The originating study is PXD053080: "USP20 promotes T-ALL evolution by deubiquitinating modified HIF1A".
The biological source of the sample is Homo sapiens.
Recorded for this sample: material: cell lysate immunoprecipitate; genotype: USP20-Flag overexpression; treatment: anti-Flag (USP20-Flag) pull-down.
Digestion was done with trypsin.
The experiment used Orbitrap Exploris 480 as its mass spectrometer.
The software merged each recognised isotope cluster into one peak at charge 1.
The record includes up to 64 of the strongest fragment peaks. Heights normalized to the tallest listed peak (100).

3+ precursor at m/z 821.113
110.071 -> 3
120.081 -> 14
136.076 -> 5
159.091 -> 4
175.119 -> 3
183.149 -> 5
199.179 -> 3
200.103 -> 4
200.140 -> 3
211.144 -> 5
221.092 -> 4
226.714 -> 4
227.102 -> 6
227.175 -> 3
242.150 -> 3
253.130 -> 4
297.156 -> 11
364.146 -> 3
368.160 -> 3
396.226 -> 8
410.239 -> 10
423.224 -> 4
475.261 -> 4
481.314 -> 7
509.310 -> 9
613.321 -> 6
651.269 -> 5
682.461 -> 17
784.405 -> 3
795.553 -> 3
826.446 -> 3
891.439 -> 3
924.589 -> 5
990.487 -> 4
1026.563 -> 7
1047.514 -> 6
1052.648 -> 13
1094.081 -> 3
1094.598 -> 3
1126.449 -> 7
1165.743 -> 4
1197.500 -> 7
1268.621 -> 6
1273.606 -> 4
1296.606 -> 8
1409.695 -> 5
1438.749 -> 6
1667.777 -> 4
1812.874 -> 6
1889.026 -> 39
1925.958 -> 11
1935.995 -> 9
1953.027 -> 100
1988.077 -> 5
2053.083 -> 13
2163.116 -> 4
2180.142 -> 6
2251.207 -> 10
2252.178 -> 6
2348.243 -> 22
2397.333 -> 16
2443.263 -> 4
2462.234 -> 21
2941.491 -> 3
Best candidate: LPAQVPM[+15.9949]EYNHLQEIPIIALR (strong)
Mods: oxidation on M7
Theoretical neutral mass: 2460.3199 Da
Matched intensity: 61%
Bond coverage: 11 of 20
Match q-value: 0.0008
Protein match: E3 ubiquitin-protein ligase HERC2 (HERC2, O95714)
Position in protein: 4327-4347
Order not fixed by the main ion series: P6-H11, P16-L20
Explained peaks: 110.071 [imm H]; 136.076 [imm Y]; 175.119 [y1]; 183.149 [a2]; 199.179 [int. II-CO]; 200.103 [int. AQ]; 211.144 [b2]; 227.175 [int. II]; 242.150 [int. LQ]; 297.156 [int. PAQ]; 396.226 [int. PAQV]; 410.239 [b4]; 481.314 [a5]; 509.310 [b5]; 682.461 [y6]; 795.553 [y7]; 924.589 [y8]; 1026.563 [y17++]; 1052.648 [y9]; 1165.743 [y10]; 1296.606 [b11]; 1409.695 [b12]; 1889.026 [y16-CH4SO]; 1935.995 [y16-NH3]; 1953.027 [y16]; 2163.116 [y18-NH3]; 2180.142 [y18]; 2251.207 [y19]; 2348.243 [y20]